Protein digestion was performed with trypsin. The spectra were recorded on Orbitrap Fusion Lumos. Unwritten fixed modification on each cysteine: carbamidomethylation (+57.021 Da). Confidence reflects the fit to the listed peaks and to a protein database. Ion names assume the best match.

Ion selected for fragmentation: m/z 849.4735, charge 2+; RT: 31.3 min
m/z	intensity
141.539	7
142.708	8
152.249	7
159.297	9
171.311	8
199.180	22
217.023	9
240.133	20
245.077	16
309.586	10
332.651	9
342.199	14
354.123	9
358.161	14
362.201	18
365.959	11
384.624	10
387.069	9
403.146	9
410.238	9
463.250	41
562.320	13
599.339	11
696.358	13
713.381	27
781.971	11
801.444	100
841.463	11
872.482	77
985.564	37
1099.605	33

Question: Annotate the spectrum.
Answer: y9 (801.444), y10 (872.482), y5 (463.250), y11 (985.564), y12 (1099.605), b6 (713.381), a2 (199.180), int. APA (240.133), y4 (362.201), int. DE (245.077), b3 (342.199), int. LDE (358.161), y6 (562.320), b6-NH3 (696.358), b5 (599.339)

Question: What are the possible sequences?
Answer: ILDEKNIAPAAVTGTGK
Estimated probability: 0.99